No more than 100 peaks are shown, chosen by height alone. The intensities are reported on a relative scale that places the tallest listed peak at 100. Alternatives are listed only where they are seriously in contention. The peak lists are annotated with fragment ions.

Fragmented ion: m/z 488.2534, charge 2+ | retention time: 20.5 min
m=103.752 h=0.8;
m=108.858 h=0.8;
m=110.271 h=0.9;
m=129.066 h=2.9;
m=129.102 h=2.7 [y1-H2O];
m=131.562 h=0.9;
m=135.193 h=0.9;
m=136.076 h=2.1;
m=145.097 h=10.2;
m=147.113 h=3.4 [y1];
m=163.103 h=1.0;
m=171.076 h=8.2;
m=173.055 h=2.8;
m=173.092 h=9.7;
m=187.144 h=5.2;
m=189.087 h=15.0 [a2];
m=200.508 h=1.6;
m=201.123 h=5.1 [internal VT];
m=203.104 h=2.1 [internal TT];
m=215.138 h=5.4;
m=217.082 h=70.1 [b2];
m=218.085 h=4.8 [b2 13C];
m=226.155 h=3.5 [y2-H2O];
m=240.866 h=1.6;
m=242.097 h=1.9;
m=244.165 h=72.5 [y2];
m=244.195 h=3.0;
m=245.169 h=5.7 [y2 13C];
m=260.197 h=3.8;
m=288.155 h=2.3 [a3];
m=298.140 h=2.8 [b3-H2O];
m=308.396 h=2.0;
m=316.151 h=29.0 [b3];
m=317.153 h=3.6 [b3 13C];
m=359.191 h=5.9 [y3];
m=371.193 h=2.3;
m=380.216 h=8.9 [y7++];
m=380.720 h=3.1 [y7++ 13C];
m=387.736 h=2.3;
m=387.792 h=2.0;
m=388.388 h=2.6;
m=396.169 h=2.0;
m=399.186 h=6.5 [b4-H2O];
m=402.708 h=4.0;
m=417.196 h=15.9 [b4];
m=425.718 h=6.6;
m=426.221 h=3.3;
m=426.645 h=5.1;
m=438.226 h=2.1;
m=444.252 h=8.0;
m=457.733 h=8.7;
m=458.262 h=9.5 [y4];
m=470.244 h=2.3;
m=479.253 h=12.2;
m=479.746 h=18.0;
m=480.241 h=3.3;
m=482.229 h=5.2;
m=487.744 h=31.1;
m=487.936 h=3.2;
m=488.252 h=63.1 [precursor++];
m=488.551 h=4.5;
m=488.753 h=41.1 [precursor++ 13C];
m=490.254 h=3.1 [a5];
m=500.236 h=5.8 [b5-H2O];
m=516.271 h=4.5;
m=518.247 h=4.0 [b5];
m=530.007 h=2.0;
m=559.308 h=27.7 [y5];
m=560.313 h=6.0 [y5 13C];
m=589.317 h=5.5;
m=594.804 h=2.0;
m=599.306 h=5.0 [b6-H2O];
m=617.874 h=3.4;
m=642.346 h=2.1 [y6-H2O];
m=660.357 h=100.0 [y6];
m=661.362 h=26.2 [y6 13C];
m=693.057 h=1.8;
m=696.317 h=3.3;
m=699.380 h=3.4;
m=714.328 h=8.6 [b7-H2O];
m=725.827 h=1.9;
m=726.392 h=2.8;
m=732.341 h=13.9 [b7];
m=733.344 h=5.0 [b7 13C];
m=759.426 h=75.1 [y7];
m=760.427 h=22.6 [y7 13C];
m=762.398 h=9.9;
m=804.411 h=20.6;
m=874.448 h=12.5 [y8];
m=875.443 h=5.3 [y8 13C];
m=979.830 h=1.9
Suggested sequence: TDVTTVDPK
Conf.: 0.99
Modifications: none; Monoisotopic mass: 974.4920 Da; Error: +0.2 ppm; Order not shown by the fragments: none

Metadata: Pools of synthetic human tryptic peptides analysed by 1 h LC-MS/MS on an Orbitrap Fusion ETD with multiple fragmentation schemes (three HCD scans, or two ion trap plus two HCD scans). Sample details: run type: standard. Fragmentation: HCD. No biological sample was used; the peptides were synthesised.